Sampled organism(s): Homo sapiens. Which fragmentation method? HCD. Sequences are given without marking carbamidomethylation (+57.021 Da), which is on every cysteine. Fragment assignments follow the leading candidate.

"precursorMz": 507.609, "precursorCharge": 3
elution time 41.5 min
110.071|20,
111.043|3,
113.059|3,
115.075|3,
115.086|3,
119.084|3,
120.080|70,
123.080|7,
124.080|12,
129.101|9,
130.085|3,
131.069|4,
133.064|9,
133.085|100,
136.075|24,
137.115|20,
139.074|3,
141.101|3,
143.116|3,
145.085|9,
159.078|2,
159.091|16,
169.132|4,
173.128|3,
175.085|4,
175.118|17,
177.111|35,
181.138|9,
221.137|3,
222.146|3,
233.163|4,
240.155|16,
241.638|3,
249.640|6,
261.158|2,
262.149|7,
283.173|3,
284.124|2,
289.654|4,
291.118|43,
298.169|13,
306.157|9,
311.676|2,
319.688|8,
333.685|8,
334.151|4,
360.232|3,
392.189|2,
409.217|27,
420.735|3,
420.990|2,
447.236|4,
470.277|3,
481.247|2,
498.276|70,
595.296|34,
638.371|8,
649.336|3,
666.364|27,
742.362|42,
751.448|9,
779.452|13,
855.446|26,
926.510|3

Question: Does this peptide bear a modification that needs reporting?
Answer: No modification to report.

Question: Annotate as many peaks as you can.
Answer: 175.118 = y1 +R | 262.149 = y2 +S | 409.217 = y3 +F | 595.296 = y4 +W | 742.362 = y5 +F | 855.446 = y6 +L | 498.276 = b4 | 249.640 = b4++ | 298.169 = b5++ +P | 666.364 = b6 +A | 333.685 = b6++ | 779.452 = b7 +L | 926.510 = b8 +F | 392.189 = y3-NH3 | 481.247 = b4-NH3 | 289.654 = b5-NH3++ | 649.336 = b6-NH3 | 470.277 = a4 | 638.371 = a6 | 751.448 = a7 | 233.163 = internal LF-CO | 261.158 = internal LF | 306.157 = internal FW-CO | 334.151 = internal FW | 447.236 = internal LFW | 120.080 = Imm-F | 159.091 = Imm-W

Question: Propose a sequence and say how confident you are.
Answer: IRNNPALFWFSR (0.99)

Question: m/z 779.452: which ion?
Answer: m/z 779.452, ion b7, the first 7 residues (IRNNPAL), charge 1+.